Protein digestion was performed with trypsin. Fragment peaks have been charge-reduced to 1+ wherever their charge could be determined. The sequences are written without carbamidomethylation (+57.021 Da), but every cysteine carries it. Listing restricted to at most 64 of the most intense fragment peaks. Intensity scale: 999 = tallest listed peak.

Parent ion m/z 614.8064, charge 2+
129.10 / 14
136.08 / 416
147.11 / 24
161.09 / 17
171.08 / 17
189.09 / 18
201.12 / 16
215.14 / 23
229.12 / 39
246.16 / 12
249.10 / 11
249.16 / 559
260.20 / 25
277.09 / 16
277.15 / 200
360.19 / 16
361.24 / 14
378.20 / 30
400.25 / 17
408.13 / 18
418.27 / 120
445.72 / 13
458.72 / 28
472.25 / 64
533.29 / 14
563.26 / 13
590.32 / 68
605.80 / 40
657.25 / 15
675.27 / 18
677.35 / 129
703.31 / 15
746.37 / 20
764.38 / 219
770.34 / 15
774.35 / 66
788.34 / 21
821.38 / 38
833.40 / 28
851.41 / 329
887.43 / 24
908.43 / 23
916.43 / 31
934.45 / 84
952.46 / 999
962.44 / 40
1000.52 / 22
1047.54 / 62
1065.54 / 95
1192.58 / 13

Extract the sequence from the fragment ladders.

From precursor m/z 614.8064 and charge 2+, the neutral mass comes to 1227.598 Da.

y series, read from the C-terminus, beginning at water plus a proton (19.018):
y1 147.11: +128.09 = K
y2 260.20: +113.09 = L/I
y3 361.24: +101.04 = T
y4 418.27: +57.03 = G
y5 533.29: +115.02 = D
y6 590.32: +57.03 = G
y7 677.35: +87.03 = S
y8 764.38: +87.03 = S
y9 851.41: +87.03 = S
y10 952.46: +101.05 = T
y11 1065.54: +113.08 = L/I
MH+ minus the last y ion: 163.07 = Y

b ladder, starting at 1.007 for a proton, read from the N-terminus:
b2 277.15: +276.14 = possibly L/I + Y (order not shown)
b3 378.20: +101.05 = T

matched_peptide = YLTSSSGDGTLK; calculated_mass = 1227.598 Da. Telling L from I takes more than these masses.

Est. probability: 0.99
Interpreted peaks: y1-H2O+ = 129.10, immonium Y = 136.08, y1+ = 147.11, int. TS-CO = 161.09, int. TS-H2O = 171.08, int. TS = 189.09, int. LT = 215.14, a2+ = 249.16, y2+ = 260.20, b2+ = 277.15, b3-H2O+ = 360.19, y3+ = 361.24, b3+ = 378.20, y4-H2O+ = 400.25, y4+ = 418.27, y5+ = 533.29, y6+ = 590.32, parent-H2O++ = 605.80, y7+ = 677.35, y8-H2O+ = 746.37, y8+ = 764.38, y9-H2O+ = 833.40, y9+ = 851.41, y10-H2O+ = 934.45, y10+ = 952.46, y11-H2O+ = 1047.54, y11+ = 1065.54